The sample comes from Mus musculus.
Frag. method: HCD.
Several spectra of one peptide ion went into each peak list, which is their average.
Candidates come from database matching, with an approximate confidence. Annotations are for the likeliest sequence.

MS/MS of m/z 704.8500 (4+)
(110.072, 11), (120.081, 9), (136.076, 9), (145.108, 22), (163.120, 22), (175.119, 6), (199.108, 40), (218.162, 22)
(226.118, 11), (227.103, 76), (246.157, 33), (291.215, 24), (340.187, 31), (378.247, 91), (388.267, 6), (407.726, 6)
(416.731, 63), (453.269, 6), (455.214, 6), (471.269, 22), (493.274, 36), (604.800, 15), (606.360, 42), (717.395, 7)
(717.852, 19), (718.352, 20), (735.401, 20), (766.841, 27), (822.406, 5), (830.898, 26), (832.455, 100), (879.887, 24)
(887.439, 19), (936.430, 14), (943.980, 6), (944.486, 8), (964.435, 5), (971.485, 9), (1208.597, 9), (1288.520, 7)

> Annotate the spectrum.
291.215  y1
378.247  y2
493.274  y3
606.360  y4
735.401  y5
832.455  y6
416.731  y6 2+
246.157  b1
471.269  b3
971.485  b7
766.841  b12 2+
879.887  b14 2+
936.430  b15 2+
717.395  y5-H2O
407.726  y6-H2O 2+
1208.597  b10-H3PO4
604.800  b10-H3PO4 2+
717.852  b12-H3PO4 2+
830.898  b14-H3PO4 2+
887.439  b15-H3PO4 2+
943.980  b16-H3PO4 2+
218.162  a1
199.108  internal PE-CO
226.118  internal PQ
227.103  internal PE
340.187  internal PEL
453.269  internal PELL
455.214  internal PELD
145.108  whole tag
718.352  b12-H3PO4 2+ iso1
944.486  b16-H3PO4 2+ iso1

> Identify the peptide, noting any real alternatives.
(itraq4)-TPQPC(cam)SRPAS(ph)PEPELLPELDSK(itraq4)
Match confidence: 95%

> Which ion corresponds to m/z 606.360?
The ion at m/z 606.360 is y4, corresponding to the last 4 residues (LDSK), charge 1+.

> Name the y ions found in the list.
y1, y2, y3, y4, y5 and y6.

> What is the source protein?
Kinesin-like protein KIF1A (Kif1a, P33173), residues 1528 to 1549.